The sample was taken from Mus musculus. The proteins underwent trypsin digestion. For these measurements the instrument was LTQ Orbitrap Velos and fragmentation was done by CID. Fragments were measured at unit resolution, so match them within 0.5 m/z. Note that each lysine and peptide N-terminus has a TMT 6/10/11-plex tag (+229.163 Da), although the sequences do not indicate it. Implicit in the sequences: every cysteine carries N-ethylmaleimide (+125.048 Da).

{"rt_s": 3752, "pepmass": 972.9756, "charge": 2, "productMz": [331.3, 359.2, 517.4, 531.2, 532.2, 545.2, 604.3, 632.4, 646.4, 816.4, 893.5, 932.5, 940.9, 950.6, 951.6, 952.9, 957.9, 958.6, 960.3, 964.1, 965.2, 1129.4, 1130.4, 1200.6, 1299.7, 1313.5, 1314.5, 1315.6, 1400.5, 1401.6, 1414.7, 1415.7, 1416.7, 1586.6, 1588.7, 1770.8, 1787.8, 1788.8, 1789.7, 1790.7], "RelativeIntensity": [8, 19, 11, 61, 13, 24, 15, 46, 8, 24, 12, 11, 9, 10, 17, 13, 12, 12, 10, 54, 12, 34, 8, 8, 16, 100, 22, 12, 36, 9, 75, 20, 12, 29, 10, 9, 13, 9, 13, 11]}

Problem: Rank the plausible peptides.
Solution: EWSPSPSSLVDCQR (firm)

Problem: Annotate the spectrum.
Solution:
a1 331.3
b1 359.2
a2 517.4
y3 531.2
y3 13C 532.2
b2 545.2
a3 604.3
b3 632.4
y4 646.4
b5 816.4
parent-H2O^2 964.1
y9 1129.4
y9 13C 1130.4
b9 1200.6
b10 1299.7
y11 1313.5
y11 13C 1314.5
y12 1400.5
y12 13C 1401.6
b11 1414.7
b11 13C 1415.7
y13 1586.6
b13 1770.8

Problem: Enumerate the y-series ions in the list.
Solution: y3, y4, y9, y11, y12 and y13.

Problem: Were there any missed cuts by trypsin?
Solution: No site was missed.

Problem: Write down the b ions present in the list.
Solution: b1, b2, b3, b5, b9, b10, b11 and b13.

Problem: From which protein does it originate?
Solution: Phosphatidate phosphatase LPIN1 (Lpin1, Q91ZP3), residues 235 to 248.